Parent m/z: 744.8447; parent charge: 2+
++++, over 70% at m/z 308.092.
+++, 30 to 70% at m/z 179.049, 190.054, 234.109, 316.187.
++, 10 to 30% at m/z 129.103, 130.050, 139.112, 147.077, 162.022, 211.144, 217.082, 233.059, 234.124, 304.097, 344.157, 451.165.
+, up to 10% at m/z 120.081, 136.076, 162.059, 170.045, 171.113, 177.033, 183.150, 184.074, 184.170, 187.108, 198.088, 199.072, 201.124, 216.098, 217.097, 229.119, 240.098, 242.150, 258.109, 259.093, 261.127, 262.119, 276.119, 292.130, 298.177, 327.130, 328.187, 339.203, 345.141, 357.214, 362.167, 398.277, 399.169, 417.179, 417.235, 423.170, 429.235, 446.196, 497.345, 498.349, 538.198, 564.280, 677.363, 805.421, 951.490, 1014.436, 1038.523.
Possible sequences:
#1 [Acetyl]-M[Oxidation]NFSGKYQLQSQ [99%]
Modified residues: acetylation on the N-terminus and oxidation on M1
Molecular formula: C64H97N17O22S
Monoisotopic mass: 1487.6715 Da
Mass error: +2.3 ppm
Share of listed intensity explained: 38%
Bond coverage: 8 of 11
Species: Mus musculus
Peak annotations:
- y1, 147.077
- y2, 234.109
- y3, 362.167
- y8, 951.490
- y9, 1038.523
- b1, 190.054
- b2, 304.097
- b3, 451.165
- b4, 538.198
- b8, 1014.436
- y1-17, 130.050
- y2-18, 216.098
- y2-17, 217.082
- y3-18, 344.157
- y3-17, 345.141
- b2-64, 240.098
- a1, 162.059
- a3, 423.170
- int. FSG, 292.130
- F immonium, 120.081
- Y immonium, 136.076

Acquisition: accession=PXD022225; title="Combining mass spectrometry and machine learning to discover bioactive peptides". Sample from Mus musculus. The peptides were measured without protease digestion. Fragmentation was done with HCD.